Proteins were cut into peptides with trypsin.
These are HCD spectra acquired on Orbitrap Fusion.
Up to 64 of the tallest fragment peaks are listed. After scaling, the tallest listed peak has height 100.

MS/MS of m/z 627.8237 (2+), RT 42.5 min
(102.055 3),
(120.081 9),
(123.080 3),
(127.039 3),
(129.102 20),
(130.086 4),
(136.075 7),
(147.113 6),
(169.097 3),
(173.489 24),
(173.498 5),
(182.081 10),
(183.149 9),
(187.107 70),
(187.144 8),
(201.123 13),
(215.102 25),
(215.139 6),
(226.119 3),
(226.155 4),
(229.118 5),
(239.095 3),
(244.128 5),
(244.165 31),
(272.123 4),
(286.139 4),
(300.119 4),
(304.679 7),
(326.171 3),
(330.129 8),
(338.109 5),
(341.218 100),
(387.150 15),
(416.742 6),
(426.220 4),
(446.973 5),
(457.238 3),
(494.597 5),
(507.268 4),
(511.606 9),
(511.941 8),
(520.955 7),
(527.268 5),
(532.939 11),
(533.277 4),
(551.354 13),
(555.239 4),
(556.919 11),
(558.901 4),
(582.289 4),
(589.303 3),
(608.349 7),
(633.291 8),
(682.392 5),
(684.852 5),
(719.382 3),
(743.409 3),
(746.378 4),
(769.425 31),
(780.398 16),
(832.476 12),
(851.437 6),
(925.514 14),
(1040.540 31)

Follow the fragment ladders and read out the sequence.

The uncharged mass of the precursor at m/z 627.8237 (2+) is 1253.633 Da.

y series, C-terminal end first, starting from the mass of water plus a proton (19.018):
y1 147.113: +128.095 = K
y2 244.165: +97.052 = P
y3 341.218: +97.053 = P
y5 551.354: +210.136 = perhaps L/I + P (order unknown)
y6 682.392: +131.038 = M
y7 769.425: +87.033 = S
y? 925.514: +156.089 = perhaps R, or G + V (order unknown)
y? 1040.540: +115.026 = D
Difference between MH+ and the last y ion: 214.10 = perhaps D + V (order unknown)

For the b series, read from the N-terminus and start from a proton (1.007):
b2 215.102: +214.095 = perhaps D + V (order unknown)
b3 330.129: +115.027 = D
b4 387.150: +57.021 = G

The complement of y 769.425 lies 99.07 from b 387.150: V

From these steps alone: [214.095]DGVSM[210.136]PPK.

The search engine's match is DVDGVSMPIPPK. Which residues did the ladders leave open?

DV weighs 214.095, for the gap of 214.095.
PI weighs 210.137, for the gap of 210.136.
The whole peptide comes to 1253.633 Da, against 1253.633 measured.

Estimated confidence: very high, 99%
Peak assignments: y1-H2O = 129.102; y1-NH3 = 130.086; y1 = 147.113; a2 = 187.107; b2 = 215.102; internal GVS-H2O = 226.119; y2-H2O = 226.155; internal GVS = 244.128; y2 = 244.165; internal VDG = 272.123; b3 = 330.129; y3 = 341.218; b4 = 387.150; y5 = 551.354; b6-H2O = 555.239; y6 = 682.392; y7 = 769.425; y9 = 925.514; y10 = 1040.540